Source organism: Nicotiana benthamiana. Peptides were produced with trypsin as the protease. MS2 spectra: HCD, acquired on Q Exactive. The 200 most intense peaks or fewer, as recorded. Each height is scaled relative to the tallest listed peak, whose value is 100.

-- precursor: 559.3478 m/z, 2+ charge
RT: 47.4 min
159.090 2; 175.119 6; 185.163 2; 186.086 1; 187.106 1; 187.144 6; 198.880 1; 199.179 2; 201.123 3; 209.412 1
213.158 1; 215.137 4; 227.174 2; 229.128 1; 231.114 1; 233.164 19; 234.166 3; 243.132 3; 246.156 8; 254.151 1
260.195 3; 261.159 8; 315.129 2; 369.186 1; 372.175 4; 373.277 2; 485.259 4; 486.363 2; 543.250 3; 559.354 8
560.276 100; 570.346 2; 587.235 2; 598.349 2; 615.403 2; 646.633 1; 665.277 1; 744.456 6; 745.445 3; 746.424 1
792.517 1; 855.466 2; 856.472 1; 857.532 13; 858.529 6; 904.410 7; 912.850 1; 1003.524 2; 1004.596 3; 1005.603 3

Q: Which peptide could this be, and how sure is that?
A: {"LFLEELLLK": 0.99}

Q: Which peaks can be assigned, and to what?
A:
260.195	y2
373.277	y3
486.363	y4
615.403	y5
744.456	y6
857.532	y7
1004.596	y8
261.159	b2
233.164	a2
199.179	int(LL-CO)
215.137	int(LE-CO)
227.174	int(LL)
243.132	int(LE)
372.175	int(LEE)
485.259	int(LEEL)
234.166	a2 M+1
858.529	y7 M+1
1005.603	y8 M+1

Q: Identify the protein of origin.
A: Dynamin-like protein ARC5 isoform X1 (LOC104246994, A0A1U7YPQ9, Nicotiana sylvestris), residues 325 to 333 (other genes whose proteins hold it: 1).

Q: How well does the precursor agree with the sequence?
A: The error is +1.4 ppm relative to the theoretical m/z of 559.3470.

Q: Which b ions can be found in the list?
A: b2.

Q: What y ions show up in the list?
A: y2, y3, y4, y5, y6, y7 and y8.